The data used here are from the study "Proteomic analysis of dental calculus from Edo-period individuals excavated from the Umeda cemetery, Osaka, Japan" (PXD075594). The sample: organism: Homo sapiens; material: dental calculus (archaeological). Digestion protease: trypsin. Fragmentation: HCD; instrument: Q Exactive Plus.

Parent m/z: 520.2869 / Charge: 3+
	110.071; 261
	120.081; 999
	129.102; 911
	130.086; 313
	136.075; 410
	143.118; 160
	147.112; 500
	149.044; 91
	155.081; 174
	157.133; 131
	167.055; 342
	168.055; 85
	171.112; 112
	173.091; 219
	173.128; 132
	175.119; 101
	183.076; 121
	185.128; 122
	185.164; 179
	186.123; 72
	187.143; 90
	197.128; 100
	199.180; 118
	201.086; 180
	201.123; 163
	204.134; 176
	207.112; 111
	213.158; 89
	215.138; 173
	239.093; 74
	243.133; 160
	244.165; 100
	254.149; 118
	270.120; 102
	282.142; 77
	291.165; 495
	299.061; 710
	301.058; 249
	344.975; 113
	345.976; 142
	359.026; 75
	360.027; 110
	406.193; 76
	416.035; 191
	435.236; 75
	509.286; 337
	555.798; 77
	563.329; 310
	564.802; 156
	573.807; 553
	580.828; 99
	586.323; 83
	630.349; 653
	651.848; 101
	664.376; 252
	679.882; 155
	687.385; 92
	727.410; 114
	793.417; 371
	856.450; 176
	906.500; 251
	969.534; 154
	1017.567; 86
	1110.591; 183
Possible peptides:
- EAVLETIRQLDSGK, confident
Elemental formula: C66H115N19O24 | Monoisotopic mass: 1557.8362 Da | Share of listed intensity explained: 37% | Cleavages seen: 8 of 13 | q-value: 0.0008 | Precursor neutral mass: 1557.839 Da | Order taken from the database: E1-A2, T6-L10
Annotation:
y1: 147.11
y2: 204.13
y3: 291.17
y4: 406.19
y9: 1017.57
y9^2: 509.29
y10^2: 573.81
y11^2: 630.35
y12^2: 679.88
b2: 201.09
y1-H2O: 129.10
y1-NH3: 130.09
y2-H2O: 186.12
y10-H2O^2: 564.80
b2-H2O: 183.08
b3-H2O: 282.14
a2: 173.09